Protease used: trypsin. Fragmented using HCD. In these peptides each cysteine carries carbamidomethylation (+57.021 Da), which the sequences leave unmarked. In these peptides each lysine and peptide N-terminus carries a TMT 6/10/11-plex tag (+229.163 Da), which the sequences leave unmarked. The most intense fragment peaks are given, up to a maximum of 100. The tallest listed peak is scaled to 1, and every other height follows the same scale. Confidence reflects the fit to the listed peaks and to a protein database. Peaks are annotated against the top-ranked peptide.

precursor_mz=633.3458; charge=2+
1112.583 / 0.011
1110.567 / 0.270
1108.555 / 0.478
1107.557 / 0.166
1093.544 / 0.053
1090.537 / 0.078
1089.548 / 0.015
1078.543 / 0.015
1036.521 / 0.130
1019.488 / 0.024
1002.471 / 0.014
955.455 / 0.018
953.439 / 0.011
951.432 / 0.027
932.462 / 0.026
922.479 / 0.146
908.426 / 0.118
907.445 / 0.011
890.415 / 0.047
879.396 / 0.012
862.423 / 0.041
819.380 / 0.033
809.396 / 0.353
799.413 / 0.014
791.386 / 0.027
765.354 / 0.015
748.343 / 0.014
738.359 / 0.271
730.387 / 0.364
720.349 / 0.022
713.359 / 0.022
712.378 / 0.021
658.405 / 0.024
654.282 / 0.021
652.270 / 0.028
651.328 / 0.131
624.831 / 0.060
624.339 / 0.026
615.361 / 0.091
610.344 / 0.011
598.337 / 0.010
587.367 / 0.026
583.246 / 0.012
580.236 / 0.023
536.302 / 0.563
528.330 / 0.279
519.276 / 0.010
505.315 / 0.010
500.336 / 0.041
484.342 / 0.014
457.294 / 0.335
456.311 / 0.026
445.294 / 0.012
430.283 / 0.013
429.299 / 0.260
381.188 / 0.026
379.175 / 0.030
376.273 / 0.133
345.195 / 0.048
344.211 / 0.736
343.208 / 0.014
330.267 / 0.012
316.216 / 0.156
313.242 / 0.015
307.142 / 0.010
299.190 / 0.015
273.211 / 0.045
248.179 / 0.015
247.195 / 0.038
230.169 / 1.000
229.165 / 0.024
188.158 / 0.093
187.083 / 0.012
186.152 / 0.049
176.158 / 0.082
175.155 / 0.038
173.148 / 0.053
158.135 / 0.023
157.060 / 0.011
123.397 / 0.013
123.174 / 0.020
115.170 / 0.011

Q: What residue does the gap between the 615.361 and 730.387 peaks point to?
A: A difference of 115.026 is observed; it matches aspartate (D), residue mass 115.027.

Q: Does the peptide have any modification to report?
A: Negative.

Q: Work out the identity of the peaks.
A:
230.169,intact tag
316.216,a1
344.211,b1
376.273,y1
429.299,a2
457.294,b2
500.336,a3
519.276,y2-NH3
528.330,b3
536.302,y2
587.367,a4
598.337,b4-NH3
615.361,b4
624.339,precursor-H2O²⁺
624.831,precursor-NH3²⁺
651.328,y3
712.378,b5-H2O
713.359,b5-NH3
720.349,y4-H2O
730.387,b5
738.359,y4
791.386,y5-H2O
809.396,y5
862.423,a6
890.415,b6
922.479,y6

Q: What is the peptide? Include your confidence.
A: NIASDCK
Estimated confidence: 0.99